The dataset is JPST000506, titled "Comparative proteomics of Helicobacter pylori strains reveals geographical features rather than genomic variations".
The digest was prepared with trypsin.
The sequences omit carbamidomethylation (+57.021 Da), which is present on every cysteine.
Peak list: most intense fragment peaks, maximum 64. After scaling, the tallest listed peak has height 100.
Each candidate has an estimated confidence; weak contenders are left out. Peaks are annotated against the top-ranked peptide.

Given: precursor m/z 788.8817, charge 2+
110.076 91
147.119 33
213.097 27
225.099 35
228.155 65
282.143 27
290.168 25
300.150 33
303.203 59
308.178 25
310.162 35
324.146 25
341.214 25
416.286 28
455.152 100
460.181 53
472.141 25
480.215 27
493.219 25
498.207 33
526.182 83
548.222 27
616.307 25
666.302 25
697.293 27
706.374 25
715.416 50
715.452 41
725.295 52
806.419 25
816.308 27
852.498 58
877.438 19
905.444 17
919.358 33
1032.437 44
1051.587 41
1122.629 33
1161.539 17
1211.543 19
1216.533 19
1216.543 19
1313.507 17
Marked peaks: y3+ 303.20; y4+ 416.29; b4+ 455.15; b9++ 460.18; b5+ 526.18; b13++ 666.30; a7+ 697.29; b7+ 725.30; y8+ 852.50; b9+ 919.36; b10+ 1032.44; y10+ 1051.59; y11+ 1122.63
Likeliest peptide: DSDHAAQHGIELGVK 99%
PTMs: none
Chemical formula: C66H105N21O24
Theoretical neutral mass: 1575.7641 Da
Precursor error: -9.7 ppm
Bonds covered: 8 of 14
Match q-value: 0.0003